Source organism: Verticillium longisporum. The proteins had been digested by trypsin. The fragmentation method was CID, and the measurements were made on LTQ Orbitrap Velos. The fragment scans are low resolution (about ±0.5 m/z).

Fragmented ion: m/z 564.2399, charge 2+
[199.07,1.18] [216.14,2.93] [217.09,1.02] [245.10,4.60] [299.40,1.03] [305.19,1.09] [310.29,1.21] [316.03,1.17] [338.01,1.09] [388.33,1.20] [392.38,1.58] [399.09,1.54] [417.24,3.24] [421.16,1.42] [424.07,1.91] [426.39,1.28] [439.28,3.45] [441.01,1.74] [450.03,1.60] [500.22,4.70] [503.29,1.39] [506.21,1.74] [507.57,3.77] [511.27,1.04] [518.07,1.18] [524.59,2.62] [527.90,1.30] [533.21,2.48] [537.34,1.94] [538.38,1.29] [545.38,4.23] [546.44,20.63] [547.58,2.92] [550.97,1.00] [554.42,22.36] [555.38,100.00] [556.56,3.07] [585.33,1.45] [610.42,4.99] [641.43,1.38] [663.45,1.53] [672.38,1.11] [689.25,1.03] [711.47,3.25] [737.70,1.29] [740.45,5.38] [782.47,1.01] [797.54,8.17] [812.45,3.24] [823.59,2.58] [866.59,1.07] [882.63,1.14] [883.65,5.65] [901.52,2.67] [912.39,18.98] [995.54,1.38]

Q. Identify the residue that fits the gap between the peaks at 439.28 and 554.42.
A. The gap is 115.14, which matches aspartate (D), residue mass 115.03.

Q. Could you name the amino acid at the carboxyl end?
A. Arginine, symbol R.

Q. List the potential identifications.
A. NTDGWDTYR (prob. 0.99)

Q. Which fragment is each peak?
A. y3 = 439.28; y4 = 554.42; y5 = 740.45; y6 = 797.54; y7 = 912.39; y8²⁺ = 507.57; b2 = 216.14; a5 = 546.44; p-H2O²⁺ = 555.38

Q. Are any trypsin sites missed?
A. The peptide contains none.

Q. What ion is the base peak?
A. At m/z 555.38 the ion is p-H2O²⁺, which denotes the whole peptide after loss of water.

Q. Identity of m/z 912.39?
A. That peak, m/z 912.39, is y7: the last 7 residues (DGWDTYR), charge 1+.